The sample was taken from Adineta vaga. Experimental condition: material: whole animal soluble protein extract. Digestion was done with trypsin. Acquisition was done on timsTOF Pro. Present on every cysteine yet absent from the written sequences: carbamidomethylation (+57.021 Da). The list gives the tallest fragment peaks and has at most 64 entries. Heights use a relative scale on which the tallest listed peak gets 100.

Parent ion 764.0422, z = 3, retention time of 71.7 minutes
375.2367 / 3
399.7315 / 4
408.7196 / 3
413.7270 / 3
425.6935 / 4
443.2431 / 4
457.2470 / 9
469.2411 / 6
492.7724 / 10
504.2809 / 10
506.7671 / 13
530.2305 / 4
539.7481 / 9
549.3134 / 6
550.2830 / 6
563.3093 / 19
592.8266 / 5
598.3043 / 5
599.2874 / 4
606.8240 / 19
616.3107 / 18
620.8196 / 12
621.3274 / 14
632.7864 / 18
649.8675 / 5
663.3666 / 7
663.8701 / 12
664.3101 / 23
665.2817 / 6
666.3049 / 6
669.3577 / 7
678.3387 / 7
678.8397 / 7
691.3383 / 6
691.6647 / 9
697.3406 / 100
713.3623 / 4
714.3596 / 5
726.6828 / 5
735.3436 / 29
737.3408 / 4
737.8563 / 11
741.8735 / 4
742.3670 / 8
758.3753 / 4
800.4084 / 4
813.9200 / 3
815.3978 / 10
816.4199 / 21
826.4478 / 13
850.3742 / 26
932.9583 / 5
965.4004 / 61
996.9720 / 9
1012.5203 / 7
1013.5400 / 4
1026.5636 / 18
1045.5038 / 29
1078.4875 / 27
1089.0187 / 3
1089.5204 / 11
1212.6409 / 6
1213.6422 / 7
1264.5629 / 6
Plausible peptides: unidentified